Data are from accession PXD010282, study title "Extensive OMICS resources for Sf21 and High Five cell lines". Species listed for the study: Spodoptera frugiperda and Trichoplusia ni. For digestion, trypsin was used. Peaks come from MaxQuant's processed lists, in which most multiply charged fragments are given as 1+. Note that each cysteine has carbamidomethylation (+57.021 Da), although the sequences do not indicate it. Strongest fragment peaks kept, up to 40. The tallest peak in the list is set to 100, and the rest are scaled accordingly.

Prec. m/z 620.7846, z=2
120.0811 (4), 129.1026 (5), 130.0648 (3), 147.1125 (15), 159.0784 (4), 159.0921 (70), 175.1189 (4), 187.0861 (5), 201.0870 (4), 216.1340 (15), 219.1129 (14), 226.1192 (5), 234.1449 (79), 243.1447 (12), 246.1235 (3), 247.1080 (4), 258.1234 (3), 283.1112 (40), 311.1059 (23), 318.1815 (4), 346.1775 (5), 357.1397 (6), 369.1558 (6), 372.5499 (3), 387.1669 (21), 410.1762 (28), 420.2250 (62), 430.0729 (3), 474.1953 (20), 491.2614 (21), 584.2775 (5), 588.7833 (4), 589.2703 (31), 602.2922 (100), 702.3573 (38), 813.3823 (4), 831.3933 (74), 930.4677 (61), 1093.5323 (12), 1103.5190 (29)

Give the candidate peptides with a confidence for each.
M[+15.9949]YVELGNNER
Match confidence: 99%

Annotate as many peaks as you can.
831.39,y7
930.47,y8
283.11,a2
702.36,y6
589.27,y5
410.18,b3
311.11,b2
1093.53,y9
346.18,b3-CH4SO
175.12,y1
588.78,p-CH4SO++
247.11,b2-CH4SO
813.38,y7-H2O

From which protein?
Ubiquitin conjugation factor E4 A (LOC113498635, A0A7E5W1M8, Trichoplusia ni), residues 888 to 897.

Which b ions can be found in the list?
b2 and b3.